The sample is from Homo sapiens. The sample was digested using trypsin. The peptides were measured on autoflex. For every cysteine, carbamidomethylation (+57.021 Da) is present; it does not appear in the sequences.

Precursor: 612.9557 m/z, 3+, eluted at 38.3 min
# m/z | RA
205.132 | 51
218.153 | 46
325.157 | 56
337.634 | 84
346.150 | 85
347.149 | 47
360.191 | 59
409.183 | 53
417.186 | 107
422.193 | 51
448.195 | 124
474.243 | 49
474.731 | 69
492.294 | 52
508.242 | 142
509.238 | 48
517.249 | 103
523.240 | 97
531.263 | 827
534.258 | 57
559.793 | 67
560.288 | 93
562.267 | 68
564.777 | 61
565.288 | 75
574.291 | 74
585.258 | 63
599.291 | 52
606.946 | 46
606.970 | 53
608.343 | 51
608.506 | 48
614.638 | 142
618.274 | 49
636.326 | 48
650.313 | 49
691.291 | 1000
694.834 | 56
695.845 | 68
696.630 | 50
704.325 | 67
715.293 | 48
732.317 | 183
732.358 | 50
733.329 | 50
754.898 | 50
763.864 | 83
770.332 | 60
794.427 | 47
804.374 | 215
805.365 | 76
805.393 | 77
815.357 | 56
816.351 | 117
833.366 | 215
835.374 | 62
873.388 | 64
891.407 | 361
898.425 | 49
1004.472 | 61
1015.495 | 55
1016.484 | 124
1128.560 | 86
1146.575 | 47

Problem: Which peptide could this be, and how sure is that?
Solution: {"YFHHFTLSLCGNQGR": "99%"}

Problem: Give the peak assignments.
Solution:
474.243,y(4)
531.263,y(5)
691.291,y(6)
346.150,y(6)^2
804.374,y(7)
891.407,y(8)
763.864,y(13)^2
448.195,b(3)
585.258,b(4)
732.317,b(5)
833.366,b(6)
417.186,b(6)^2
517.249,b(8)^2
1146.575,b(9)
337.634,y(6)-17^2
873.388,y(8)-18
815.357,b(6)-18
1015.495,b(8)-18
508.242,b(8)-18^2
1128.560,b(9)-18
564.777,b(9)-18^2
704.325,a(5)
606.946,precursor-18^3
422.193,int(FHH)
523.240,int(HHFT)

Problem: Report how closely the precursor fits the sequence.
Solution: The calculated value is m/z 612.9581, and the resulting error is -4.0 ppm.

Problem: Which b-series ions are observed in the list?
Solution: b3, b4, b5, b6, b8 and b9.